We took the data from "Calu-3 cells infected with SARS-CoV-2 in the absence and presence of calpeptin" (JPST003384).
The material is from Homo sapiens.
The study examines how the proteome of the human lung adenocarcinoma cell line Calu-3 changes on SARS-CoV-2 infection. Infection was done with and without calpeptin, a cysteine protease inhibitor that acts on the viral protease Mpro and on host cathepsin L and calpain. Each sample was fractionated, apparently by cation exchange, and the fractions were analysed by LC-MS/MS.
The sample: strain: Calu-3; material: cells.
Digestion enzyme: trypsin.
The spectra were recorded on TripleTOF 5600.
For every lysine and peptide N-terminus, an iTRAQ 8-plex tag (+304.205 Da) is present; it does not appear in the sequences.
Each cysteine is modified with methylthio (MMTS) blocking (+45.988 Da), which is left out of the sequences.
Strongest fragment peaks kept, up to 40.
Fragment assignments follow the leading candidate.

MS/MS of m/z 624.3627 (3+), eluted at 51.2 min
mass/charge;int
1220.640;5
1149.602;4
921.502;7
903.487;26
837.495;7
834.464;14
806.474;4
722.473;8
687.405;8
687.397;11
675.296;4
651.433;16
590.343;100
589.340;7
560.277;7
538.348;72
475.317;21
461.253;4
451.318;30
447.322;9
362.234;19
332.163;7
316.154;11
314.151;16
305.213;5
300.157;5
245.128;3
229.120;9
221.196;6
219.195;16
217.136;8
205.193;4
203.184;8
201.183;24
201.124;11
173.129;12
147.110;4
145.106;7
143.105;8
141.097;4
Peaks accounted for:
m/z 451.318: y1 +K
m/z 538.348: y2 +S
m/z 651.433: y3 +L
m/z 722.473: y4 +A
m/z 837.495: y5 +D
m/z 362.234: b1 +G
m/z 475.317: b2 +I
m/z 590.343: b3 +D
m/z 687.397: b4 +P
m/z 834.464: b5 +F
m/z 921.502: b6 +S
m/z 1149.602: b8 +LD
m/z 1220.640: b9 +A
m/z 903.487: b6-H2O
m/z 447.322: a2
m/z 806.474: a5
m/z 173.129: internal SL-CO
m/z 201.124: internal SL
m/z 245.128: internal PF
m/z 300.157: internal LDA
m/z 305.213: cleaved tag
Best candidate: GIDPFSLDALSK
ID confidence: firm
Chemical formula: C71[13C]14H139N19[15N]2O25
Mass error: +0.1 ppm
Bonds covered: 11 of 11
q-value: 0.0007
Measured neutral mass: 1870.066 Da
Residues the ladder does not order: none